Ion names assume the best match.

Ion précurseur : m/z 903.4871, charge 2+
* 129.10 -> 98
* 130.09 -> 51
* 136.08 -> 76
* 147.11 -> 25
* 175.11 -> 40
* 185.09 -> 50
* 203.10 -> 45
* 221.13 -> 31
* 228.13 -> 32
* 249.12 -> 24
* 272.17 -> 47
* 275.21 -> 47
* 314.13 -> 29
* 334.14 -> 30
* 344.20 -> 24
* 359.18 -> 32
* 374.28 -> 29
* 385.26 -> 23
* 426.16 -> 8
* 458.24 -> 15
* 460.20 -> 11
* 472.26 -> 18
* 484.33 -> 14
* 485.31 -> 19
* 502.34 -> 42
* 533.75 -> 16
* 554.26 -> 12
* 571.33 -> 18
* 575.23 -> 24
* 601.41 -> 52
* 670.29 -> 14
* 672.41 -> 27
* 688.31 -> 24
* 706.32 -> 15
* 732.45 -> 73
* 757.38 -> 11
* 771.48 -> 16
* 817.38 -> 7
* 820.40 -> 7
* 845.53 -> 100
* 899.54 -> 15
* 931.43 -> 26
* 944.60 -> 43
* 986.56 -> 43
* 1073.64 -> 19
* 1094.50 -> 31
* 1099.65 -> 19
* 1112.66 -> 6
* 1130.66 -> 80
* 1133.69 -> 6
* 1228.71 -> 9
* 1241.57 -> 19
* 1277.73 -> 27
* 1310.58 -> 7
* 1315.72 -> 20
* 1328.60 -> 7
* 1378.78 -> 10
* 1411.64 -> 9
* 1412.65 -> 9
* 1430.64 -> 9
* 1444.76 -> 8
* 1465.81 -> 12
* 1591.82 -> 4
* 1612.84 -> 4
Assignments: y2 at 272.17 | b3-H2O at 344.20 | y3 at 385.26 | y6 at 672.41 | y7 at 771.48 | b7 at 820.40 | y8 at 899.54 | y9 at 986.56 | y10 at 1099.65 | y11 at 1228.71 | y12 at 1315.72 | y13 at 1444.76 | y14 at 1591.82
Putative peptide: LTFESELSQVSSIIPR
Certainty: very strong
Mods: none
Monoisotopic mass: 1804.9571 Da
Mass error: +1.4 ppm
Matched intensity: 15%
Backbone bonds with an ion: 11 of 15
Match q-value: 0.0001
Protein's organism: Mus musculus
Observed mass: 1804.960 Da
Apparently also in the isolation window: TTEQDLKDYFSTFGEVLMVQVKK, 3+, precursor 902.80. Ions: y1 at 147.11 | b2 at 203.10 | y2 at 275.21 | y3 at 374.28 | b4 at 460.20 | y4 at 502.34 | b5 at 575.23 | y5 at 601.41 | b6 at 688.31 | y6 at 732.45 | y7 at 845.53 | b8 at 931.43 | y8 at 944.60 | y9 at 1073.64 | b9 at 1094.50 | y10 at 1130.66 | b10 at 1241.57 | y11 at 1277.73 | b11 at 1328.60 | y12 at 1378.78 | y13 at 1465.81

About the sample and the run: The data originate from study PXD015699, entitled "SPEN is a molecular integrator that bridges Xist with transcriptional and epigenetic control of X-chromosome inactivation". Taxonomy: Mus musculus. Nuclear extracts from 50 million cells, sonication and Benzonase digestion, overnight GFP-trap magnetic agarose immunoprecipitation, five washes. Proteins were cut into peptides with trypsin. Acquisition: HCD on Q Exactive HF-X.